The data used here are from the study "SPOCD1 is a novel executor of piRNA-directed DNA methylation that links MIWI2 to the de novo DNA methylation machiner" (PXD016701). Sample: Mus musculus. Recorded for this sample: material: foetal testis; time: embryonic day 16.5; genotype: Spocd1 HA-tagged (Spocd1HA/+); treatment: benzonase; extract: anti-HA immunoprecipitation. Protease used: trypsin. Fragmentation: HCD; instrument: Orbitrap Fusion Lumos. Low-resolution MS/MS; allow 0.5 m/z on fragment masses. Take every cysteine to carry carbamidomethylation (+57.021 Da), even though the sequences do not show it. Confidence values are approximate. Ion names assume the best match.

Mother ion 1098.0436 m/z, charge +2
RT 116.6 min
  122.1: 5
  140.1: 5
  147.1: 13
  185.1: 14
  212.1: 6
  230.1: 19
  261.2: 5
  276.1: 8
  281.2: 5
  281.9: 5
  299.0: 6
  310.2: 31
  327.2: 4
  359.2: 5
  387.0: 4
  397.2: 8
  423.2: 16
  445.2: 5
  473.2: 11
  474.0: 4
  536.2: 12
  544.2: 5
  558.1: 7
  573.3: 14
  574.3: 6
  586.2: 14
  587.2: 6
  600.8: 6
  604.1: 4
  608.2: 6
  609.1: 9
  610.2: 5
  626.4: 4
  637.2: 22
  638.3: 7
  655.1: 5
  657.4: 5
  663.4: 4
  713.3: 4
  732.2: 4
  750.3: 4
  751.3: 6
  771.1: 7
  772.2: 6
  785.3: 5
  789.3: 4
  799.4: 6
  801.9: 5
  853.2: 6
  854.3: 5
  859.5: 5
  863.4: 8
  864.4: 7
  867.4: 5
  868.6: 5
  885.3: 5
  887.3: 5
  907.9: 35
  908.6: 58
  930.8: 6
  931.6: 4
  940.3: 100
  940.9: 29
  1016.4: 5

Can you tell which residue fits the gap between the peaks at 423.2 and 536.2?
The gap amounts to 113.0; the matching residue is leucine or isoleucine (L/I) at residue mass 113.1.

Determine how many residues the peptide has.
Its length is 19 residues.

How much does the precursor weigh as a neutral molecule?
The m/z less the proton mass (1.00728), all multiplied by 2, is 2194.073 Da.

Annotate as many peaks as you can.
{"y1": 147.1, "y2": 276.1, "y3": 423.2, "y4": 536.2, "y5": 637.2, "y6": 750.3, "y7": 863.4, "y13++": 785.3, "y16++": 940.3, "b2": 230.1, "b7": 789.3, "b2-H2O": 212.1, "b4-NH3": 397.2, "b6-H2O": 608.2, "b6-NH3": 609.1, "b8-NH3": 885.3, "b6-NH3 13C": 610.2, "y5 13C": 638.3}

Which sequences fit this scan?
  QTSPPDYLTEAELITLM[Oxidation]EK | secure

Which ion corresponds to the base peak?
The peak at m/z 940.3 is y16++: the last 16 residues (PPDYLTEAELITLMEK), charge 2+.

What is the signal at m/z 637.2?
The peak at m/z 637.2 comes from y5, that is, the last 5 residues (TLMEK), charge 1+.